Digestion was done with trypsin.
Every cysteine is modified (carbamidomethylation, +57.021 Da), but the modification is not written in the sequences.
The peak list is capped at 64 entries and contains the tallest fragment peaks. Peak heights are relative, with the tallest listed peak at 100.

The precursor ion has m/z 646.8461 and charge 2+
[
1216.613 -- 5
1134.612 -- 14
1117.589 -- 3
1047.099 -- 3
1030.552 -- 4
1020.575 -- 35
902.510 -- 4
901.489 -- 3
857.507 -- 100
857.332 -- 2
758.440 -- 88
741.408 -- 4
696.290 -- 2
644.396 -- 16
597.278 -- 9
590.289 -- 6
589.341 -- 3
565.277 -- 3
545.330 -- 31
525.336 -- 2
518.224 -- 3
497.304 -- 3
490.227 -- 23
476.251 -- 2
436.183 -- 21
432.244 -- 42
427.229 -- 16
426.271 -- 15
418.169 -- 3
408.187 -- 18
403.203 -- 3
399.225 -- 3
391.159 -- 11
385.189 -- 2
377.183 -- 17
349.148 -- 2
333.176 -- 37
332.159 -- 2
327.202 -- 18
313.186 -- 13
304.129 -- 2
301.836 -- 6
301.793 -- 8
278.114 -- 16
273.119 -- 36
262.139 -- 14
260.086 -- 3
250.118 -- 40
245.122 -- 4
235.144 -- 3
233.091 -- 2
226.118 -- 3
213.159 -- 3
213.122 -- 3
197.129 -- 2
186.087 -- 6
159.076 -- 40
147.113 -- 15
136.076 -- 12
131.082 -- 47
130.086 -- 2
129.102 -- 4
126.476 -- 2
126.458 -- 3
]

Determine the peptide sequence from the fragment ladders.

The 2+ precursor ion, m/z 646.8461, has neutral mass 1291.678 Da.

The y series goes from the C-terminus, and its starting value is water plus a proton (19.018):
y1 147.113: +128.095 = K
y2 262.139: +115.026 = D
y3 333.176: +71.037 = A
y4 432.244: +99.068 = V
y5 545.330: +113.086 = L/I
y6 644.396: +99.066 = V
y7 758.440: +114.044 = N
y8 857.507: +99.067 = V
y9 1020.575: +163.068 = Y
y10 1134.612: +114.037 = N
From the last y ion up to MH+: 158.07 = possibly A + S, or G + T

The b series goes from the N-terminus, and its starting value is a proton (1.007):
b2 159.076: +158.069 = possibly A + S, or G + T
b3 273.119: +114.043 = N
b4 436.183: +163.064 = Y

That gives [158.069]NYVNVLVADK; these steps do not settle the rest. Leu and Ile weigh the same, so both are written L.

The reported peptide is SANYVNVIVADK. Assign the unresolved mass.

SA accounts for the 158.069 gap (calc. 158.069).
Whole peptide: calculated 1291.677 Da, measured 1291.678.

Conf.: 99%
Explained peaks:
147.113: y1
262.139: y2
333.176: y3
432.244: y4
545.330: y5
644.396: y6
758.440: y7
857.507: y8
1020.575: y9
1134.612: y10
159.076: b2
273.119: b3
436.183: b4
129.102: y1-H2O
130.086: y1-NH3
741.408: y7-NH3
1117.589: y10-NH3
418.169: b4-H2O
518.224: b5-NH3
131.082: a2
245.122: a3
408.187: a4
186.087: int(AN)
213.159: int(VI)
250.118: int(NY-CO)
278.114: int(NY)
313.186: int(VNV)
327.202: int(NVI)
349.148: int(ANY)
377.183: int(NYV)
399.225: int(IVAD)
426.271: int(VNVI)
476.251: int(YVNV)
136.076: Imm-Y